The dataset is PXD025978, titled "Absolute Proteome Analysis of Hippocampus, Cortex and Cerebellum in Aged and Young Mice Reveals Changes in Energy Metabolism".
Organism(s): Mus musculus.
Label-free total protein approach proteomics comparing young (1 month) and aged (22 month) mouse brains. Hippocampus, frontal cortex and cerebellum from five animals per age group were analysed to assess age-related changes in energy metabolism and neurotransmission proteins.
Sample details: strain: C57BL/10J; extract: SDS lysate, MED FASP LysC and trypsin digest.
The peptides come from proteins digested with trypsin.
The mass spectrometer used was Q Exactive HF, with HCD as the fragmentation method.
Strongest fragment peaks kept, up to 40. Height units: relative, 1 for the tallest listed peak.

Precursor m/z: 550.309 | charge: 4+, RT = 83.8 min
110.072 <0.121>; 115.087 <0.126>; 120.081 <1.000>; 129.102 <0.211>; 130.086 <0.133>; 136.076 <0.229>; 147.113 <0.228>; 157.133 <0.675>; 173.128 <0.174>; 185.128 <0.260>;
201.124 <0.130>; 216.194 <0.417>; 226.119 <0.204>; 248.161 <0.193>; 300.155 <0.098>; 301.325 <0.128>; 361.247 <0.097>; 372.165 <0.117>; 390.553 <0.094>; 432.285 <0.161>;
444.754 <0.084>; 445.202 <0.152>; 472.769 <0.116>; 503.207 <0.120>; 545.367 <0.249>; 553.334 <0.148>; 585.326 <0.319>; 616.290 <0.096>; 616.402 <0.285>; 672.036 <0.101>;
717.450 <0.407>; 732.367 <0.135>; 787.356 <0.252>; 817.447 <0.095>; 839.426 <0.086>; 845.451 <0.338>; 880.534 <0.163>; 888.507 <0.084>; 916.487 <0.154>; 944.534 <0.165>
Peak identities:
- y1 +K, 147.113
- y9, 944.534
- y9^2, 472.769
- y11^2 +PQ, 585.326
- y11^3, 390.553
- y18^3, 672.036
- b2 +AL, 185.128
- b3 +D, 300.155
- b8, 916.487
- y1-H2O, 129.102
- y1-NH3, 130.086
- y2-NH3, 201.124
- y9-CH4SO, 880.534
- a2, 157.133
- int PQ, 226.119
- immonium F, 120.081
Hits:
* ALDLAREFLPQGPVAM[Oxidation]RVAK (0.90)
Modifications: oxidation on M16; Molecular formula: C98H164N28O27S; Cleavages seen: 6 of 19; Protein: Methylglutaconyl-CoA hydratase, mitochondrial (Auh, Q9JLZ3); Location: 246-265; Taxon: Mus musculus; Neutral mass: 2197.207 Da